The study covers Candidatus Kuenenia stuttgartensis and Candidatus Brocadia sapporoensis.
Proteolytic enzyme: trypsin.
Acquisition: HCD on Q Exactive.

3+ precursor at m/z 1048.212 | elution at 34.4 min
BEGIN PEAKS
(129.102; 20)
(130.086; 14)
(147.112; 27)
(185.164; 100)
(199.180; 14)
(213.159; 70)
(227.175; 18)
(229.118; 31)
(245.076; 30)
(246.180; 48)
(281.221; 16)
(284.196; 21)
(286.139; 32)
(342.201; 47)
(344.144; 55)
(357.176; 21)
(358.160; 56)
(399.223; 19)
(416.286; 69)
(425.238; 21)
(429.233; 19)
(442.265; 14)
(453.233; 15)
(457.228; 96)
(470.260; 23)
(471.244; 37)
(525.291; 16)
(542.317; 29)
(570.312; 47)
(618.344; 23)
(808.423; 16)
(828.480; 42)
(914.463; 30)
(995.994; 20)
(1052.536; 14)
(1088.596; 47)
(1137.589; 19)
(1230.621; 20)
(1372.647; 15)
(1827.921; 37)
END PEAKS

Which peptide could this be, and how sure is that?
IVEDLIADGLLYPDAANRDPYPLSDGIVK - 99%

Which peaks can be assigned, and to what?
a2+ at 185.164 | b4+ at 457.228 | b2+ at 213.159 | y4+ at 416.286 | internal EDL at 358.160 | internal VED at 344.144 | y2+ at 246.180 | b3+ at 342.201 | y10+ at 1088.596 | b5+ at 570.312 | y8+ at 828.480 | internal EDLI at 471.244 | y17+ at 1827.921 | internal DGL at 286.139 | internal VE at 229.118 | internal ED at 245.076 | y17++ at 914.463 | a5+ at 542.317 | y1+ at 147.112 | y6+ at 618.344 | internal IADG at 357.176 | internal GLL at 284.196 | y1-H2O+ at 129.102 | y23++ at 1230.621 | y18++ at 995.994 | internal DGLL at 399.223 | y21++ at 1137.589 | a4+ at 429.233 | internal LI at 227.175 | y15++ at 808.423 | internal LI-CO at 199.180 | y1-NH3+ at 130.086 | y19++ at 1052.536

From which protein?
Putative hydroxylamine oxidoreductase hao (hao_2, A0A2C9CG41, Kuenenia stuttgartiensis), residues 411 to 439.

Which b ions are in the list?
b2, b3, b4 and b5.

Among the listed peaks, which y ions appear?
y1, y2, y4, y6, y8, y10, y15, y17, y18, y19, y21 and y23.